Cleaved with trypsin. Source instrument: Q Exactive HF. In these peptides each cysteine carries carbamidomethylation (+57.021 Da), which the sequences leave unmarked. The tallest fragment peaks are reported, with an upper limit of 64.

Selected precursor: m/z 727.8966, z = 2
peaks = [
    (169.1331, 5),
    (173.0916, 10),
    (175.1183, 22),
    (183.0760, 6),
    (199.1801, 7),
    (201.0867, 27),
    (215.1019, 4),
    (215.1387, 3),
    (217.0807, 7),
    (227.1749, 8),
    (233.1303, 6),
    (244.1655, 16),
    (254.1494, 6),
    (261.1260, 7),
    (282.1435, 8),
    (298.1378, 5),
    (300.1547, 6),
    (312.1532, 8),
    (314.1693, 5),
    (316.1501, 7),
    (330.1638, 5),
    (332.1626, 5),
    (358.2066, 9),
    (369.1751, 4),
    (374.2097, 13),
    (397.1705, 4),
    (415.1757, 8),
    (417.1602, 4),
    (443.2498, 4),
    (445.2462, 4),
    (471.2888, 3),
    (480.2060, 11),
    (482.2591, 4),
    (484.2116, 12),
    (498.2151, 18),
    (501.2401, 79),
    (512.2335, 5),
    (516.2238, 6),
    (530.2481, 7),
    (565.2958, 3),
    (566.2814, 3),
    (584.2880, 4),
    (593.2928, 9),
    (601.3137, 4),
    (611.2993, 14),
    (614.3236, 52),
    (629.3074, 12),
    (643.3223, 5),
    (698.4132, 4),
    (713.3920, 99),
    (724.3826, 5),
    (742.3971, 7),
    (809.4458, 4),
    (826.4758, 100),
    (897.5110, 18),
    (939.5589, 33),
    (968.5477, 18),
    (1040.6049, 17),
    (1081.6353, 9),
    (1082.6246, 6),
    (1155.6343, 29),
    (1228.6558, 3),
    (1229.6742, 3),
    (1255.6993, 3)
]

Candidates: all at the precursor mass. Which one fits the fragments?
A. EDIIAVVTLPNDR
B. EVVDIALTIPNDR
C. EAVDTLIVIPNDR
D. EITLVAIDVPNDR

Answer: C, EAVDTLIVIPNDR.

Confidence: high, 99%
Fragment assignments: 175.1183 (y1) | 501.2401 (y4) | 614.3236 (y5) | 713.3920 (y6) | 826.4758 (y7) | 939.5589 (y8) | 1040.6049 (y9) | 1155.6343 (y10) | 201.0867 (b2) | 300.1547 (b3) | 516.2238 (b5) | 629.3074 (b6) | 742.3971 (b7) | 484.2116 (y4-NH3) | 809.4458 (y7-NH3) | 183.0760 (b2-H2O) | 282.1435 (b3-H2O) | 397.1705 (b4-H2O) | 498.2151 (b5-H2O) | 611.2993 (b6-H2O) | 724.3826 (b7-H2O) | 173.0916 (a2) | 601.3137 (a6) | 215.1019 (internal-VD) | 215.1387 (internal-TL) | 217.0807 (internal-DT) | 298.1378 (internal-VDT-H2O) | 312.1532 (internal-DTL-H2O) | 316.1501 (internal-VDT) | 330.1638 (internal-DTL) | 443.2498 (internal-DTLI)
Likely interfering peptide: ILM[Oxidation]LAAQNILNPK [z=2] - 227.1749 (b2) | 244.1655 (y2) | 358.2066 (y3) | 374.2097 (b3) | 471.2888 (y4) | 698.4132 (y6) | 897.5110 (y8) | 968.5477 (y9) | 1081.6353 (y10)